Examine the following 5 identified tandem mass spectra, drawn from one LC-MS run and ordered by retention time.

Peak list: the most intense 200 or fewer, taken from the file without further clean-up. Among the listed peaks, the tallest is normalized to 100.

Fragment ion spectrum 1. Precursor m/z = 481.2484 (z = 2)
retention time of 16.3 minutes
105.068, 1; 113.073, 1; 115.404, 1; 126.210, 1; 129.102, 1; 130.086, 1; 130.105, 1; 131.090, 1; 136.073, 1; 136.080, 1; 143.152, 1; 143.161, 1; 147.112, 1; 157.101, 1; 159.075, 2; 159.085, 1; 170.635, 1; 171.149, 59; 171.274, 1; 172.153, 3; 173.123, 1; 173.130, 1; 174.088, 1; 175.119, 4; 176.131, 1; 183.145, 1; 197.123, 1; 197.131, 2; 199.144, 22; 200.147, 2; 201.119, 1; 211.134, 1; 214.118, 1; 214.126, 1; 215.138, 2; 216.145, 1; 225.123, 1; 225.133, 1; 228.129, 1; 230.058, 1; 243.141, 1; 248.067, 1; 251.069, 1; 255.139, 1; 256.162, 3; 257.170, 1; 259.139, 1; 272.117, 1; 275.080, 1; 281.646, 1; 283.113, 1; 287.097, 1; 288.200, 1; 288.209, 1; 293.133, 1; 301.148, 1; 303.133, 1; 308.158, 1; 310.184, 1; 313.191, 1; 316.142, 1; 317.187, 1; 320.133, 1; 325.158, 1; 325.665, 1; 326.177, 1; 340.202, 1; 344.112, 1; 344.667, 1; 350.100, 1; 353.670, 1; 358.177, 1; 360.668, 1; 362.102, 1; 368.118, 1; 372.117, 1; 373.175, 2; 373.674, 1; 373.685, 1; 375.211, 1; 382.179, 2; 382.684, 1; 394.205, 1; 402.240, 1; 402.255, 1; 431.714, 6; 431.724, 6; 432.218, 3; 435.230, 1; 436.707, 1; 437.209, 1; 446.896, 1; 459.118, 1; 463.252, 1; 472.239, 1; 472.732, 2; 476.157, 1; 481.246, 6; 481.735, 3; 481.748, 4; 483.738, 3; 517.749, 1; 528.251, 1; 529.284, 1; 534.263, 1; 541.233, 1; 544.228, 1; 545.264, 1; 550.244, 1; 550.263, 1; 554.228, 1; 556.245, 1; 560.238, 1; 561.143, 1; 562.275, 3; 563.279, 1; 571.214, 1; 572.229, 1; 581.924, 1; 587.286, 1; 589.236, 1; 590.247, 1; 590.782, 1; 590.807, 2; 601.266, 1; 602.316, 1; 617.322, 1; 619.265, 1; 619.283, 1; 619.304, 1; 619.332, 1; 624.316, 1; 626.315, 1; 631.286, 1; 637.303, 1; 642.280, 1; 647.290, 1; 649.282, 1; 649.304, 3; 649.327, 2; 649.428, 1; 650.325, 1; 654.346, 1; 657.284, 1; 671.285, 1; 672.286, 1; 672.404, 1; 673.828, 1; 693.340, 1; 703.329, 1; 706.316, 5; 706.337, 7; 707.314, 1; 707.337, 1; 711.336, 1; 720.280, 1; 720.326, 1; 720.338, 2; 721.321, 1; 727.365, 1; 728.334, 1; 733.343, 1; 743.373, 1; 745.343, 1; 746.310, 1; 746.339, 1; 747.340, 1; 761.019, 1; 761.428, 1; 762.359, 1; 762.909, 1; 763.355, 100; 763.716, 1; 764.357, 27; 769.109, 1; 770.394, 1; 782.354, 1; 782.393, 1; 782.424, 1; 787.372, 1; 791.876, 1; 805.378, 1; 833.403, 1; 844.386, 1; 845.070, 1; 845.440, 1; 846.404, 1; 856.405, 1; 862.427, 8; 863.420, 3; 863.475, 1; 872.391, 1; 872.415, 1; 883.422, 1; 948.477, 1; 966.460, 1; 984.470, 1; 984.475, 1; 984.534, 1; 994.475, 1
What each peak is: internal-VG-CO = 129.102, internal-VG-CO isotope = 130.105, internal-VG = 157.101, a2 = 171.149, a2 isotope = 172.153, y1 = 175.119, b2 = 199.144, b2 isotope = 200.147, internal-VGG = 214.118, internal-SC[Carbamidomethyl]-H2O = 230.058, internal-SC[Carbamidomethyl] = 248.067, b3 = 256.162, b3 isotope = 257.170, internal-C[Carbamidomethyl]N = 275.080, y4++ = 281.646, y2 = 288.200, internal-VGGS = 301.148, b4 = 313.191, y5-H2O++ = 316.142, y5++ = 325.158, y6-H2O++ = 344.667, y6++ = 353.670, y7-H2O++ = 373.175, y7-H2O++ isotope = 373.674, y7++ = 382.179, y7++ isotope = 382.684, y3 = 402.240, y8++ = 431.714, y8++ isotope = 432.218, precursor-H2O++ = 472.239, precursor-NH3++ = 472.732, precursor++ = 481.246, precursor++ isotope = 481.748, y4-NH3 = 545.264, b6 = 560.238, y4 = 562.275, y4 isotope = 563.279, y5-H2O = 631.286, y5 = 649.304, b7-NH3 = 657.284, y6 = 706.337, y6 isotope = 707.337, y7-H2O = 745.343, y7-NH3 = 746.339, y7-NH3 isotope = 747.340, y7 = 763.355, y7 isotope = 764.357, b8 = 787.372, y8-H2O = 844.386, y8 = 862.427, y8 isotope = 863.420
Peptide candidates:
1) VVGGSC[Carbamidomethyl]NIR | very high
Modifications: carbamidomethylation on C6; Calculated mass: 960.4811 Da; Stretches of unproven order: none

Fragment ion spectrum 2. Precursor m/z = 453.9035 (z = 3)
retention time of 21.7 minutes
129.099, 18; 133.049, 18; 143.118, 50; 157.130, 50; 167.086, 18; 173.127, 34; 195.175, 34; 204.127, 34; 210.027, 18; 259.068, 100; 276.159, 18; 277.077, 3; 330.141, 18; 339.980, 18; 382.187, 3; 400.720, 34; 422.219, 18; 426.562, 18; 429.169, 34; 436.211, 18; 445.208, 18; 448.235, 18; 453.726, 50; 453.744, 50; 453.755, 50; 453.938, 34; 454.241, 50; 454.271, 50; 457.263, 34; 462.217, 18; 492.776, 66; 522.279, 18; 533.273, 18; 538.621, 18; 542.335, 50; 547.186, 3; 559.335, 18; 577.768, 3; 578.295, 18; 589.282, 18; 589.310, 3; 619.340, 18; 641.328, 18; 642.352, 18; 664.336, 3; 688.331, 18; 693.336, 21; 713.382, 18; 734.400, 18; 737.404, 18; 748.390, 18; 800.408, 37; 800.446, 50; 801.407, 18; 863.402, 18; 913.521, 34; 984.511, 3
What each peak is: y1-H2O = 129.099, y2 = 204.127, b2-H2O = 259.068, b2 = 277.077, y8++ = 400.720, b4-H2O = 429.169, precursor-NH3+++ = 448.235, y9++ = 457.263, y10++ = 492.776, y7 = 713.382, y8 = 800.408, y8 isotope = 801.407, y9 = 913.521, y10 = 984.511
Peptide candidates:
1) EM[Oxidation]VALSGTHTIGK | very high
Modifications: oxidation on M2; Calculated mass: 1358.6864 Da; Stretches of unproven order: E1-M2, G7-I11, G12-K13

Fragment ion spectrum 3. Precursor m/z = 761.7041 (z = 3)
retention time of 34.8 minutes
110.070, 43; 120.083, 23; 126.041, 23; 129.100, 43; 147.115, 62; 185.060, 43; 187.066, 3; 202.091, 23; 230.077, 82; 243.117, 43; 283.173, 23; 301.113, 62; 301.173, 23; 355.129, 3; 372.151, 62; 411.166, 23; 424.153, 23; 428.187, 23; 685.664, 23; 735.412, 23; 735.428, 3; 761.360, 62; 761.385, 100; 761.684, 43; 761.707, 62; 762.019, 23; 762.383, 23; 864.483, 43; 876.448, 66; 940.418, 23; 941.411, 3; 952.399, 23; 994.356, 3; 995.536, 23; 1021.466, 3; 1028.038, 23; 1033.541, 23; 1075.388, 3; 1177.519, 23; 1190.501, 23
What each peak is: immonium H = 110.070, immonium F = 120.083, y1-H2O = 129.100, y1 = 147.115, b2 = 230.077, internal-PGK = 283.173, b3 = 301.113, b4-NH3 = 355.129, b4 = 372.151, y7 = 735.428, precursor+++ = 761.707, y8 = 864.483, y16++ = 876.448, b17++ = 940.418
Peptide candidates:
1) NDAAC[Carbamidomethyl]PGKGFYTHEAFISAVK | high
Modifications: carbamidomethylation on C5; Calculated mass: 2282.0790 Da; Stretches of unproven order: N1-D2, P6-H13, A15-I17, S18-V20

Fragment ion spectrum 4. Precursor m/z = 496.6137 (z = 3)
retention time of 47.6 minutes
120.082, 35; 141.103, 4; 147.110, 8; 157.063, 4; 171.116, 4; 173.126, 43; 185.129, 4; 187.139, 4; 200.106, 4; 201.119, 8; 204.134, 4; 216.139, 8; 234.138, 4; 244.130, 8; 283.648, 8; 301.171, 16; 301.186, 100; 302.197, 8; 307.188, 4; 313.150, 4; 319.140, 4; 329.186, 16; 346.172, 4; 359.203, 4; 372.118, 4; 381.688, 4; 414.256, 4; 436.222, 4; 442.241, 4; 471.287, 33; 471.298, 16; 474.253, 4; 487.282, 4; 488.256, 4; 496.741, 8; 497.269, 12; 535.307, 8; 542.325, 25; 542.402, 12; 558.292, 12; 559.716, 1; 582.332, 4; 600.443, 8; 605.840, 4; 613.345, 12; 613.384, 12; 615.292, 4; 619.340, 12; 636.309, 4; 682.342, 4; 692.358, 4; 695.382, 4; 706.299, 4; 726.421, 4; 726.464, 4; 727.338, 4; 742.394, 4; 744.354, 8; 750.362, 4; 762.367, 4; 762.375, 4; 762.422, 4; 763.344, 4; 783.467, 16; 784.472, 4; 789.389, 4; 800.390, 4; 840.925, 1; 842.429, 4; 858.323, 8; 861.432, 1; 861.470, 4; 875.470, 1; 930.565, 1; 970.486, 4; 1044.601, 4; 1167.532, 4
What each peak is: immonium F = 120.082, y1 = 147.110, internal-GL = 171.116, a2 = 173.126, internal-LA = 185.129, internal-AAG = 200.106, b2 = 201.119, y2 = 204.134, internal-SGV = 244.130, y3 = 301.186, y7++ = 307.188, internal-NFG = 319.140, y4 = 414.256, y5 = 471.298, y6 = 542.325, b6 = 558.292, y7 = 613.384, y15-NH3++ = 692.358, y8 = 726.464, b8-H2O = 744.354, b8 = 762.375, y9 = 783.467, y9 isotope = 784.472, b9 = 875.470, y10 = 930.565, y11 = 1044.601
Peptide candidates:
1) SISGVNFGLAAGLPGK | very high
Modifications: none; Calculated mass: 1486.8144 Da; Stretches of unproven order: S1-I2, S3-V5

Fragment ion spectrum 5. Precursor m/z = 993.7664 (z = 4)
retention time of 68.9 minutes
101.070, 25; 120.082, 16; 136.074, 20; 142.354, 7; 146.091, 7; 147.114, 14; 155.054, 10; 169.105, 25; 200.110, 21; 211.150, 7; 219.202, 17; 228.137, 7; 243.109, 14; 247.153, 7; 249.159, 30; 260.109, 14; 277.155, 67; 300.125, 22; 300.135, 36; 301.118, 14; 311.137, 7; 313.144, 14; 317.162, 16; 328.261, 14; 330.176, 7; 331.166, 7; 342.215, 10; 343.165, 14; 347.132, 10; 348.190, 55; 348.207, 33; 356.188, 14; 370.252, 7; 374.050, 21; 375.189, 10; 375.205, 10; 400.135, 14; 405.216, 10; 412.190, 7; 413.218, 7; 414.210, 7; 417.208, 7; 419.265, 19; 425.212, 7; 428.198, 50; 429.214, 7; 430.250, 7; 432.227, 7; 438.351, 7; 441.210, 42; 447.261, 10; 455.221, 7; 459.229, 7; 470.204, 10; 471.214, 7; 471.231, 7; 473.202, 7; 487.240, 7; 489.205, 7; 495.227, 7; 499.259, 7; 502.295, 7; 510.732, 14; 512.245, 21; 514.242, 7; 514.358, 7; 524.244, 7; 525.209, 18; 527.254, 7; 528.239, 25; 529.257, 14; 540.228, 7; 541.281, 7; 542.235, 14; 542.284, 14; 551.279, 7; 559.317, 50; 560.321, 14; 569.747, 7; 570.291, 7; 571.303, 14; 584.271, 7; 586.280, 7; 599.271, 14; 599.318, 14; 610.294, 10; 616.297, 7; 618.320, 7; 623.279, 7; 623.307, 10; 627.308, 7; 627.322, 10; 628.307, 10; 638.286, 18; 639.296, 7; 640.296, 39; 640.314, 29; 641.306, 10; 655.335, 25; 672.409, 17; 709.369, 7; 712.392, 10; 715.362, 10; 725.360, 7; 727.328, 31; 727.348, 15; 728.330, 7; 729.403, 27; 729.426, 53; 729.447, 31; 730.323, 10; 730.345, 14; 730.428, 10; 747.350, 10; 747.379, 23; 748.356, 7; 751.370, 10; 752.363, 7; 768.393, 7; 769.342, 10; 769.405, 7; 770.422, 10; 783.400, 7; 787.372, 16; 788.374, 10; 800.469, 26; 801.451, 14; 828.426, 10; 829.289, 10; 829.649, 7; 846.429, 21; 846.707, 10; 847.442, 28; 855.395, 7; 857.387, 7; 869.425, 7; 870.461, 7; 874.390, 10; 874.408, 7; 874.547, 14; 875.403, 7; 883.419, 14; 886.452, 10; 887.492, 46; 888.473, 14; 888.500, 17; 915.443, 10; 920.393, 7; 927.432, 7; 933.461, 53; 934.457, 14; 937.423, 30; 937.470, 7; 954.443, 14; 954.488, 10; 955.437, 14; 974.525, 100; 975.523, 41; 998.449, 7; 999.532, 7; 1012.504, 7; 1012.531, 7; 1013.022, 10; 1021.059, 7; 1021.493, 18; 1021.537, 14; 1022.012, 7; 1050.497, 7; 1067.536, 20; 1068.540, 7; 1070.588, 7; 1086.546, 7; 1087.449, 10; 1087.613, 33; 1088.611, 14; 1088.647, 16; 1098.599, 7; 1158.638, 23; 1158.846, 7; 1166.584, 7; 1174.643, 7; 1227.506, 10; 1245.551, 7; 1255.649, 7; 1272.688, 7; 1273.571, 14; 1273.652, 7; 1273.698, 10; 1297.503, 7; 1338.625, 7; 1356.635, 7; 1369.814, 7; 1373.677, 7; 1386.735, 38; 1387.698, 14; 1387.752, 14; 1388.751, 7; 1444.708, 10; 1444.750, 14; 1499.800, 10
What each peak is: immonium Q = 101.070, immonium F = 120.082, immonium Y = 136.074, y1 = 147.114, internal-AVG = 228.137, a2 = 249.159, b2 = 277.155, internal-PAM = 300.135, internal-GNE = 301.118, b3-H2O = 330.176, internal-NEV = 343.165, b3 = 348.190, internal-QNI = 356.188, internal-QFV = 375.205, internal-LPAM = 413.218, a4 = 419.265, internal-PAMQ = 428.198, internal-PSGAQ = 441.210, b4 = 447.261, internal-MQNI = 487.240, y4 = 502.295, internal-PSGAQA = 512.245, internal-PAMQN = 542.235, y5-NH3 = 542.284, y5 = 559.317, y5 isotope = 560.321, y12-NH3++ = 571.303, b6 = 618.320, y6 = 672.409, y7-NH3 = 712.392, y7 = 729.426, b7-NH3 = 730.345, b7 = 747.379, y8 = 800.469, b8-H2O = 828.426, b8 = 846.429, y9-NH3 = 870.461, y9 = 887.492, y9 isotope = 888.500, b9-H2O = 915.443, b9 = 933.461, b9 isotope = 934.457, y10 = 974.525, y10 isotope = 975.523, b10-H2O = 1012.504, y20++ = 1021.059, y11-NH3 = 1070.588, y11 = 1087.613, y11 isotope = 1088.611, y12 = 1158.638, y13-NH3 = 1255.649, y13 = 1272.688, y13 isotope = 1273.698, b14-NH3 = 1356.635, b14 = 1373.677, y14 = 1386.735, y14 isotope = 1387.752, y14 2nd isotope = 1388.751, b15 = 1444.750, y15 = 1499.800
Peptide candidates:
1) YIAVGNEVSPSGAQAQFVLPAMQNINNAISSAGLGNQIK | high
Modifications: none; Calculated mass: 3971.0211 Da; Stretches of unproven order: Y1-I2, G5-N6, P10-Q14, Q16-L19, P20-N24, N36-I38

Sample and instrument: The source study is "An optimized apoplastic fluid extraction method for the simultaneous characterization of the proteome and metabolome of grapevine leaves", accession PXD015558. Derived from Vitis vinifera. Conditions of this sample: material: leaf apoplastic fluid; extract: apoplastic proteins, methanol/ammonium acetate precipitated, in-gel trypsin digest. Digestion of the proteins employed trypsin. The instrument in this experiment was TripleTOF 6600.